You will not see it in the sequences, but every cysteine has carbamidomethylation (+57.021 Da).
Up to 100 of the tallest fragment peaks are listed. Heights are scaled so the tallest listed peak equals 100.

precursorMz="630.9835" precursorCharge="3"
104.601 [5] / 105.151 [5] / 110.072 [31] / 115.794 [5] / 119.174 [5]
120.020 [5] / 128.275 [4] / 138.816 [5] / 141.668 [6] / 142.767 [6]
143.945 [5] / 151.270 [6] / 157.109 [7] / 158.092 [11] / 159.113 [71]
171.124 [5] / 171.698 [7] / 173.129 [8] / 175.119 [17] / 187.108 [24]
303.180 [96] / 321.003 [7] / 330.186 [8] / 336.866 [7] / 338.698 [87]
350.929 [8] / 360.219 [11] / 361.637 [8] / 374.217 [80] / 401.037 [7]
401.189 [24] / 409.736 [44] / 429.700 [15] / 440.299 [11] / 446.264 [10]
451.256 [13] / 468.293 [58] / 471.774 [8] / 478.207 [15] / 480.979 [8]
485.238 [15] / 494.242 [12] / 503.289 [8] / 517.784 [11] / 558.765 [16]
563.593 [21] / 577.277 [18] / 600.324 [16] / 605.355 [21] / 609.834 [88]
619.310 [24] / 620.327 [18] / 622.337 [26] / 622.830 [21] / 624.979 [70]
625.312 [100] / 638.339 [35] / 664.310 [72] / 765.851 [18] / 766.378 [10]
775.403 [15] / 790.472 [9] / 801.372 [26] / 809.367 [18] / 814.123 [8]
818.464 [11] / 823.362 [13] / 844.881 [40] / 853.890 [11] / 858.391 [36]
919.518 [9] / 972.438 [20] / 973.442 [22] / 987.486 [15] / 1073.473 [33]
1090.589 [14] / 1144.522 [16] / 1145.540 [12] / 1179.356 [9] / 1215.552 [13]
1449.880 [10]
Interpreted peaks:
110.07: Imm-H
157.11: y1-H2O
158.09: y1-NH3
175.12: y1
303.18: b5^2
330.19: b6-NH3^2
338.70: b6^2
374.22: b7^2
401.19: y6^2
409.74: b8^2
429.70: y7^2
440.30: a4
451.26: b9-H2O^2
468.29: b4
478.21: y8-NH3^2
577.28: y4
605.36: b5
624.98: parent-H2O^3
625.31: parent-NH3^3
664.31: y5
790.47: a8
801.37: y6
818.46: b8
858.39: y7
919.52: b9
972.44: y8
973.44: y8+i
1073.47: y9
1090.59: b11
1144.52: y10
1215.55: y11
Top hit: RTPIHAAATNGHSECLR, probability 0.99
Modifications: only the fixed ones | Elemental formula: C77H127N29O25S | Mass error: +0.4 ppm | Backbone bonds with an ion: 11 of 16 | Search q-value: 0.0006 | Neutral mass: 1889.929 Da

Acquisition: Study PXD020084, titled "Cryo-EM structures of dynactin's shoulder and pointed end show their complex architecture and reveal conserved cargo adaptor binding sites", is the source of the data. Sample from Homo sapiens. Purified dynactin crosslinked with BS3, acetone precipitated, reduced, alkylated, Lys-C/trypsin digested; crosslinks enriched by SCX or peptide SEC fractionation; nanoLC on 50 cm EASY-Spray column, Orbitrap Fusion Lumos data-dependent acquisition. Sample details: run type: fraction series; material: purified dynactin complex from brain; treatment: BS3 crosslinking; dose: 1.5 mM BS3; time: 2 hours crosslinking at 4 °C; extract: strong cation exchange crosslink enrichment; fraction: SCX fractions 24-27. The proteins underwent trypsin digestion. Analysis was carried out on Orbitrap Fusion Lumos.